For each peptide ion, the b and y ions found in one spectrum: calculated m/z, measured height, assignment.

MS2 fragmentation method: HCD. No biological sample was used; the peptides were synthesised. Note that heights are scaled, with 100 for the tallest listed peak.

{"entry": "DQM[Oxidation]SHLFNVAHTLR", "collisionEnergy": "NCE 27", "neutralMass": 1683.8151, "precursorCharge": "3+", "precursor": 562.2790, "mz_values": [175.1190, 244.0928, 263.6584, 288.2030, 299.1770, 348.7112, 389.2507, 405.7327, 479.2669, 495.2109, 526.3096, 535.8089, 544.7451, 580.2637, 597.3467, 604.3384, 647.8544, 696.4152, 721.3721, 728.3032, 810.4581, 875.3716, 957.5265, 989.4146, 1070.6106, 1159.5200], "intensity_values": [20, 28, 44, 8, 23, 8, 36, 11, 14, 34, 100, 15, 16, 5, 71, 25, 48, 15, 79, 6, 15, 6, 8, 27, 6, 12], "label": ["y(1)", "b(2)", "y(4) 2+", "y(2)", "y(5) 2+", "y(6) 2+", "y(3)", "y(7) 2+", "y(8) 2+", "b(8) 2+", "y(4)", "y(9) 2+", "b(9) 2+", "b(10) 2+", "y(5)", "y(10) 2+", "y(11) 2+", "y(6)", "y(12) 2+", "b(6)", "y(7)", "b(7)", "y(8)", "b(8)", "y(9)", "b(10)"]}

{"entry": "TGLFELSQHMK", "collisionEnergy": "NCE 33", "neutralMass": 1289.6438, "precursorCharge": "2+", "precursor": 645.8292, "mz_values": [147.1128, 159.0764, 272.1605, 278.1533, 415.2122, 419.2289, 436.7184, 510.2526, 543.2708, 548.2715, 566.7946, 595.3054, 630.3028, 661.3555, 743.3868, 872.4294, 1013.5051, 1019.4979, 1132.5819, 1144.5455, 1189.6034], "intensity_values": [25, 40, 78, 19, 45, 9, 4, 33, 10, 11, 17, 19, 74, 3, 88, 91, 4, 100, 7, 3, 2], "label": ["y(1)", "b(2)", "b(3)", "y(2)", "y(3)", "b(4)", "y(7) 2+", "y(8) 2+", "y(4)", "b(5)", "y(9) 2+", "y(10) 2+", "y(5)", "b(6)", "y(6)", "y(7)", "b(9)", "y(8)", "y(9)", "b(10)", "y(10)"]}

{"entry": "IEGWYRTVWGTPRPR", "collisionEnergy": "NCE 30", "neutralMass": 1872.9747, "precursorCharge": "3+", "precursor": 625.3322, "mz_values": [175.1190, 243.1339, 263.1664, 272.1717, 300.1554, 313.6903, 342.2010, 435.2407, 453.7271, 484.7749, 486.2347, 503.2613, 525.3256, 535.2987, 596.3009, 613.3492, 683.3947, 694.8809, 787.9206, 801.9124, 805.3992, 816.4313, 850.4388, 869.4741, 880.9526, 906.4468, 1005.5153, 1349.6637], "intensity_values": [18, 52, 17, 14, 12, 4, 5, 22, 5, 6, 3, 3, 27, 12, 7, 12, 17, 15, 13, 8, 4, 100, 12, 13, 74, 5, 11, 3], "label": ["y(1)", "b(2)", "y(4) 2+", "y(2)", "b(3)", "y(5) 2+", "y(6) 2+", "y(7) 2+", "b(7) 2+", "y(8) 2+", "b(4)", "b(8) 2+", "y(4)", "y(9) 2+", "b(9) 2+", "y(10) 2+", "y(6)", "y(11) 2+", "y(12) 2+", "b(13) 2+", "b(6)", "y(13) 2+", "b(14) 2+", "y(7)", "y(14) 2+", "b(7)", "b(8)", "b(11)"]}

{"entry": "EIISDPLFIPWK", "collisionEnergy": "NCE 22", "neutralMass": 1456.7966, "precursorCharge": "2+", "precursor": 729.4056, "mz_values": [147.1128, 243.1339, 333.1921, 356.2180, 430.2449, 443.2500, 450.7707, 508.2842, 543.3289, 551.8002, 558.2770, 608.3422, 655.3297, 664.8843, 690.3973, 768.4138, 803.4814, 900.5342, 915.4822, 1015.5612, 1028.5663, 1102.5931, 1125.6190, 1215.6772, 1311.6984], "intensity_values": [4, 53, 3, 17, 100, 5, 12, 3, 22, 2, 14, 18, 1, 1, 7, 2, 2, 66, 10, 17, 18, 47, 1, 29, 1], "label": ["y(1)", "b(2)", "y(2)", "b(3)", "y(3)", "b(4)", "y(7) 2+", "y(8) 2+", "y(4)", "y(9) 2+", "b(5)", "y(10) 2+", "b(6)", "y(11) 2+", "y(5)", "b(7)", "y(6)", "y(7)", "b(8)", "y(8)", "b(9)", "y(9)", "b(10)", "y(10)", "b(11)"]}

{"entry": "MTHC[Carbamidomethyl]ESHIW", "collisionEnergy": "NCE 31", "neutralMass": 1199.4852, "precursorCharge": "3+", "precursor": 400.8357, "mz_values": [205.0972, 233.0954, 318.1812, 370.1544, 373.6335, 442.1629, 455.2401, 484.7058, 530.1850, 535.2296, 542.2722, 659.2276, 671.3148, 746.2596, 831.3454, 883.3185], "intensity_values": [100, 4, 41, 16, 4, 14, 13, 23, 6, 19, 12, 6, 4, 12, 28, 7], "label": ["y(1)", "b(2)", "y(2)", "b(3)", "b(6) 2+", "b(7) 2+", "y(3)", "y(7) 2+", "b(4)", "y(8) 2+", "y(4)", "b(5)", "y(5)", "b(6)", "y(6)", "b(7)"]}

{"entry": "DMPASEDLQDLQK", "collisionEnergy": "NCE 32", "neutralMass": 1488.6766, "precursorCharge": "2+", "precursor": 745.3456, "mz_values": [147.1128, 247.0747, 275.1714, 344.1275, 388.2554, 415.1646, 494.7509, 502.1966, 503.2824, 538.2669, 573.7855, 622.3119, 631.3409, 687.8321, 744.4250, 859.4520, 988.4946, 1075.5266, 1146.5637, 1243.6165], "intensity_values": [16, 15, 13, 7, 17, 3, 1, 1, 20, 1, 1, 100, 16, 1, 23, 26, 18, 63, 39, 29], "label": ["y(1)", "b(2)", "y(2)", "b(3)", "y(3)", "b(4)", "y(8) 2+", "b(5)", "y(4)", "y(9) 2+", "y(10) 2+", "y(11) 2+", "y(5)", "y(12) 2+", "y(6)", "y(7)", "y(8)", "y(9)", "y(10)", "y(11)"]}

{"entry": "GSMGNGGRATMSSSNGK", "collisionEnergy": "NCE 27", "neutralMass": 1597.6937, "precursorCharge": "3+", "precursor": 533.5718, "mz_values": [145.0608, 147.1128, 204.1343, 276.1013, 318.1772, 333.1227, 405.2092, 406.1844, 447.1656, 492.2412, 519.7535, 548.2642, 576.7750, 579.2733, 633.7964, 662.3071, 710.3138, 727.8274, 811.3615, 889.3945], "intensity_values": [5, 1, 2, 1, 1, 1, 1, 7, 1, 2, 1, 3, 18, 7, 23, 100, 4, 35, 2, 1], "label": ["b(2)", "y(1)", "y(2)", "b(3)", "y(3)", "b(4)", "y(4)", "y(8) 2+", "b(5)", "y(5)", "y(10) 2+", "y(11) 2+", "y(12) 2+", "y(6)", "y(13) 2+", "y(14) 2+", "y(7)", "y(15) 2+", "y(8)", "b(10)"]}

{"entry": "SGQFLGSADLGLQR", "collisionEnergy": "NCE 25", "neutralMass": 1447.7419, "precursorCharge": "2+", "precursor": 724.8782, "mz_values": [145.0608, 175.1190, 273.1194, 303.1775, 416.2616, 420.1878, 473.2831, 533.2719, 586.3671, 588.8222, 590.2933, 652.8515, 677.3253, 701.3940, 748.3624, 772.4312, 859.4632, 863.3893, 916.4847, 976.4734, 1029.5687, 1033.4949, 1146.5790, 1176.6372, 1274.6376], "intensity_values": [2, 3, 23, 4, 2, 20, 9, 20, 9, 4, 3, 2, 2, 12, 1, 12, 18, 2, 100, 1, 36, 1, 1, 21, 1], "label": ["b(2)", "y(1)", "b(3)", "y(2)", "y(3)", "b(4)", "y(4)", "b(5)", "y(5)", "y(11) 2+", "b(6)", "y(12) 2+", "b(7)", "y(6)", "b(8)", "y(7)", "y(8)", "b(9)", "y(9)", "b(10)", "y(10)", "b(11)", "b(12)", "y(11)", "b(13)"]}

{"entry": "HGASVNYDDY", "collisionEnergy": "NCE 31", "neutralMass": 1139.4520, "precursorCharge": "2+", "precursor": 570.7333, "mz_values": [182.0812, 195.0876, 226.6162, 266.1248, 283.6377, 297.1081, 353.1568, 365.1694, 412.1351, 452.2252, 566.2681, 575.1984, 729.3315, 844.3584, 959.3854], "intensity_values": [100, 15, 2, 19, 3, 53, 20, 2, 3, 46, 89, 3, 27, 52, 74], "label": ["y(1)", "b(2)", "b(5) 2+", "b(3)", "b(6) 2+", "y(2)", "b(4)", "b(7) 2+", "y(3)", "b(5)", "b(6)", "y(4)", "b(7)", "b(8)", "b(9)"]}

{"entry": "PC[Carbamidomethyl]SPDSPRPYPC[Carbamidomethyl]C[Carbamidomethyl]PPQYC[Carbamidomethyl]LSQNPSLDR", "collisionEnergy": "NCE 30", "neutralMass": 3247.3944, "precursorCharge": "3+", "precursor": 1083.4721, "mz_values": [175.1190, 258.0907, 290.1459, 345.1227, 403.2299, 442.1755, 490.2620, 557.2025, 579.2559, 587.3148, 627.7822, 644.2344, 701.3577, 707.7975, 787.8129, 789.3725, 829.4163, 836.3392, 837.8989, 884.8657, 897.3883, 916.4483, 917.9142, 948.8950, 1029.5323, 1046.4559, 1157.5044, 1166.9840, 1176.5139, 1189.5630, 1210.5000, 1254.5571, 1254.5645, 1303.0908, 1346.6069, 1352.6263, 1404.1204, 1414.5879, 1452.6467, 1480.6849, 1496.1627, 1574.6185, 1576.1781, 1577.7377, 1671.6713, 1674.7904, 1834.8210], "intensity_values": [36, 84, 7, 38, 3, 2, 5, 12, 6, 49, 4, 3, 22, 7, 12, 12, 17, 8, 100, 3, 9, 47, 3, 7, 27, 5, 22, 2, 1, 35, 2, 3, 3, 9, 34, 36, 3, 4, 29, 7, 25, 7, 10, 31, 2, 17, 1], "label": ["y(1)", "b(2)", "y(2)", "b(3)", "y(3)", "b(4)", "y(4)", "b(5)", "b(10) 2+", "y(5)", "b(11) 2+", "b(6)", "y(6)", "b(12) 2+", "b(13) 2+", "y(13) 2+", "y(7)", "b(14) 2+", "y(14) 2+", "b(15) 2+", "b(8)", "y(8)", "y(15) 2+", "b(16) 2+", "y(9)", "y(17) 2+", "b(10)", "b(19) 2+", "y(19) 2+", "y(10)", "b(20) 2+", "b(11)", "y(20) 2+", "y(21) 2+", "y(22) 2+", "y(11)", "y(23) 2+", "b(12)", "y(24) 2+", "y(12)", "y(25) 2+", "b(13)", "y(26) 2+", "y(13)", "b(14)", "y(14)", "y(15)"]}

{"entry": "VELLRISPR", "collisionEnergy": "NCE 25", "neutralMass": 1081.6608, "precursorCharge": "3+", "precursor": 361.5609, "mz_values": [175.1190, 229.1183, 272.1717, 314.6981, 342.2024, 359.2037, 371.2401, 427.7822, 472.2878, 492.3035], "intensity_values": [1, 6, 1, 1, 1, 1, 6, 72, 2, 100], "label": ["y(1)", "b(2)", "y(2)", "y(5) 2+", "b(3)", "y(3)", "y(6) 2+", "y(7) 2+", "y(4)", "y(8) 2+"]}